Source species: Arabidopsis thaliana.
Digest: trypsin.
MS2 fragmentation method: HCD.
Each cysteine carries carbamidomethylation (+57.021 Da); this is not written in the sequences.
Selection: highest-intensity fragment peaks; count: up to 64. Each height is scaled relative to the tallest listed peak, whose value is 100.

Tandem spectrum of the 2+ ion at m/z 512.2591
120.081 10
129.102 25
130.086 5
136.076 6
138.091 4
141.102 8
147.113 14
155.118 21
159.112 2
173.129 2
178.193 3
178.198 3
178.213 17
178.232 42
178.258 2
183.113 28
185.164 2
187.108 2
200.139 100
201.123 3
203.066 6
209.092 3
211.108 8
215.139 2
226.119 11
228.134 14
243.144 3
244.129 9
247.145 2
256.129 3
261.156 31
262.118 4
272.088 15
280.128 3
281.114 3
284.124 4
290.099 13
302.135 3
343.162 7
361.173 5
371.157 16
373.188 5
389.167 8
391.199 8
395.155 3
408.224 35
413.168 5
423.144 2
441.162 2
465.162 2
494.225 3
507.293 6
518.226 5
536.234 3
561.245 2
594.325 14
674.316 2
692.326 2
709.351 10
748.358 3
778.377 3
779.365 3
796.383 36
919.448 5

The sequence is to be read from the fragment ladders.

The precursor at m/z 512.2591 with charge 2+ has a neutral mass of 1022.504 Da.

Start at 19.018 (water plus a proton) and follow the y series from the C-terminus:
y1 147.113: +128.095 = K
y2 261.156: +114.043 = N
y3 408.224: +147.068 = F
y4 507.293: +99.069 = V
y5 594.325: +87.032 = S
y6 709.351: +115.026 = D
y7 796.383: +87.032 = S
MH+ - last y ion: 227.13 = tentatively A + R, or L/I + N, or Q + V, order unknown

The steps fix [gap 227.13]SDSVFNK, where a mass stands for residues that they leave open.

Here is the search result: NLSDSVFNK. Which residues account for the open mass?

Gap 227.13 -> NL (227.127)
Peptide mass: 1022.503 Da (calculated).

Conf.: 99%
Annotated peaks: imm F = 120.08 | y1-H2O = 129.10 | y1-NH3 = 130.09 | y1 = 147.11 | internal SV-CO = 159.11 | internal LS-CO = 173.13 | internal LS-H2O = 183.11 | internal SV = 187.11 | a2 = 200.14 | internal LS = 201.12 | internal SD = 203.07 | b2-NH3 = 211.11 | b2 = 228.13 | y2-H2O = 243.14 | y2-NH3 = 244.13 | internal VF = 247.15 | y2 = 261.16 | internal FN = 262.12 | internal SDS-H2O = 272.09 | internal DSV-H2O = 284.12 | internal SDS = 290.10 | internal DSV = 302.14 | internal SDSV = 389.17 | y3-NH3 = 391.20 | y3 = 408.22 | b4-NH3 = 413.17 | y4 = 507.29 | y5 = 594.33 | y6-NH3 = 692.33 | y6 = 709.35 | y7-H2O = 778.38 | y7 = 796.38